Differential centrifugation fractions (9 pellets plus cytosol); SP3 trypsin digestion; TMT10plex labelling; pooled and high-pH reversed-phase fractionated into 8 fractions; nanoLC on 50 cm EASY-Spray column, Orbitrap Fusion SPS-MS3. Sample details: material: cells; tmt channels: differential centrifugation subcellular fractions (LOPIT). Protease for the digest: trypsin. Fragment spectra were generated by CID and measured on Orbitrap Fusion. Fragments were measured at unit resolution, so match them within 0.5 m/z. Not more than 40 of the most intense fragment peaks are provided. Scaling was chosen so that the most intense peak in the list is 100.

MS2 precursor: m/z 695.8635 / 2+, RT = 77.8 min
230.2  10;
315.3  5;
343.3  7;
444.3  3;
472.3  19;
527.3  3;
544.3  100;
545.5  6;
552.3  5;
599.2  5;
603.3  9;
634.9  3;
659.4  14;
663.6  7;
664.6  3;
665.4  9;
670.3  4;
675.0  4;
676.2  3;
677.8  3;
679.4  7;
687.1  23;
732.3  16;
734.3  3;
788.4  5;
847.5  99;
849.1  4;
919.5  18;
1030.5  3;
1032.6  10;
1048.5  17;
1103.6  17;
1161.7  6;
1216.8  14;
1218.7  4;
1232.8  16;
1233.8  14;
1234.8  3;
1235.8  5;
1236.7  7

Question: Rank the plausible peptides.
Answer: (tmt)-LEMEDGQAIR
Conf.: near certain, 99%
Also possible: none close

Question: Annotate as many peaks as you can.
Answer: 544.3 y5 | 847.5 b5 | 687.1 precursor-H2O++ | 472.3 b2 | 919.5 y8 | 1103.6 b8 | 1048.5 y9 | 732.3 b4 | 659.4 y6 | 1216.8 b9 | 1032.6 b7 | 603.3 b3 | 343.3 b1 | 315.3 a1 | 788.4 y7 | 1030.5 y9-H2O | 527.3 y5-NH3 | 444.3 a2

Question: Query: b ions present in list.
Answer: b1, b2, b3, b4, b5, b7, b8 and b9.

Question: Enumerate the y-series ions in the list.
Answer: y5, y6, y7, y8 and y9.

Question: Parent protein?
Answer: ERAD-associated E3 ubiquitin-protein ligase HRD1A (PAPYR_4131, A0ABQ8UN66), residues 311 to 320.

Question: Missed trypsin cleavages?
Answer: Zero.